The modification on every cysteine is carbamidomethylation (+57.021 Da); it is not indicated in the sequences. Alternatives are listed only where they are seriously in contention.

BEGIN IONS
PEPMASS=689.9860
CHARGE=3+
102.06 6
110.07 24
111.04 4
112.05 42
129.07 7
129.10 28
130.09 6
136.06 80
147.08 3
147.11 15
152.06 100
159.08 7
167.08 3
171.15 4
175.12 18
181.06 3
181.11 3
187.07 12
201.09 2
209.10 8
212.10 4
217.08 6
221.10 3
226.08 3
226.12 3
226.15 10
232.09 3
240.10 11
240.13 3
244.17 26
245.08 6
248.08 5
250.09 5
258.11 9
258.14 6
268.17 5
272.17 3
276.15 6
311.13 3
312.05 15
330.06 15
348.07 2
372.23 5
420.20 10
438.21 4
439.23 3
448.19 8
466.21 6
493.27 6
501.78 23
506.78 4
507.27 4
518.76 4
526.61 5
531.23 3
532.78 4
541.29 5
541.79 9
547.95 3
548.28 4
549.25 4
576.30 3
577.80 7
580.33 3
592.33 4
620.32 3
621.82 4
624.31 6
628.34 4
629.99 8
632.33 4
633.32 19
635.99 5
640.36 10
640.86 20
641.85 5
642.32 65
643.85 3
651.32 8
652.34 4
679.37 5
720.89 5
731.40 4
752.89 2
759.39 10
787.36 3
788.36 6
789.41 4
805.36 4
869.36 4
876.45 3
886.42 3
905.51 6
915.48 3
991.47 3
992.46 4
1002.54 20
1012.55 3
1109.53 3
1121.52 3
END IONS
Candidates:
1. EQAHM[+15.9949]AGAGVPPRPNS[+79.9663]QPK [very strong]
Formula: C83H135N28O30PS
Precursor error: +0.2 ppm
Matched intensity: 25%
Bonds covered: 6 of 18
Taxon: Neurospora crassa
Precursor neutral mass: 2066.936 Da
Labelled peaks: 129.10 (y1-H2O) | 244.17 (y2) | 110.07 (imm. H) | 501.78 (y9-H3PO4++) | 1002.54 (y9-H3PO4) | 147.11 (y1) | 240.10 (b2-H2O) | 226.15 (y2-H2O) | 258.11 (b2) | 448.19 (b4-H2O) | 130.09 (y1-NH3) | 102.06 (a1) | 905.51 (y8-H3PO4) | 466.21 (b4) | 679.37 (y14-H3PO4++) | 372.23 (y3) | 652.34 (y6-H3PO4) | 805.36 (b9-CH4SO) | 869.36 (b9) | 438.21 (a4) | 311.13 (b3-H2O) | 643.85 (y13-H3PO4++) | 752.89 (y15-H3PO4++)

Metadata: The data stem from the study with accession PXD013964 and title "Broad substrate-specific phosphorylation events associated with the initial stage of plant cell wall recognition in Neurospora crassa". The origin of the sample is Neurospora crassa. Protease used: trypsin. Acquisition was done on Q Exactive.